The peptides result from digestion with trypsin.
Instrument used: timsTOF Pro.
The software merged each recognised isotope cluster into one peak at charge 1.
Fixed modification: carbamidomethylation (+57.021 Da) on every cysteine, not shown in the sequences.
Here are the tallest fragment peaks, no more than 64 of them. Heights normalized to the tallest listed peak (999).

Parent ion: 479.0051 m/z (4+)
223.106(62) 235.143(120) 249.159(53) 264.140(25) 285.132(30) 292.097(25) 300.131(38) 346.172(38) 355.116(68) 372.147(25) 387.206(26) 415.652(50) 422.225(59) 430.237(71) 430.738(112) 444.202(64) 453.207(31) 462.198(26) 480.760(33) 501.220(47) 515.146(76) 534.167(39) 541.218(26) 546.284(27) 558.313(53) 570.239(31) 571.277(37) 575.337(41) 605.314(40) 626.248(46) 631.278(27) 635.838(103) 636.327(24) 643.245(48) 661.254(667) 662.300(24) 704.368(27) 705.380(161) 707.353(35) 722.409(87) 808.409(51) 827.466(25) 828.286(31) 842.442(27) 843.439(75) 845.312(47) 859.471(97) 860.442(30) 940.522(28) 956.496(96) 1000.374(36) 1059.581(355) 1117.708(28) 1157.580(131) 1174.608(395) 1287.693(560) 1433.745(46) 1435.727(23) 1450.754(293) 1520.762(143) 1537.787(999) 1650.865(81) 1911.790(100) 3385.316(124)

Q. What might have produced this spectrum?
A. VYISYLDSIHFFRPR (secure)

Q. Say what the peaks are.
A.
a2 235.143
int. HF 285.132
y6 2+ 430.237
int. DSIH 453.207
y4-NH3 558.313
y4 575.337
y14 3+ 605.314
y10-NH3 2+ 635.838
y5-NH3 705.380
y5 722.409
y6-NH3 842.442
y6 859.471
y8 1059.581
y9-NH3 1157.580
y9 1174.608
y10 1287.693
y11 1450.754
y12-NH3 1520.762
y12 1537.787
y13 1650.865

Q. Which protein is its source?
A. Histone lysine acetyltransferase CREBBP (Crebbp, P45481), residues 1430 to 1444 (not unique: other genes encoding it, 1).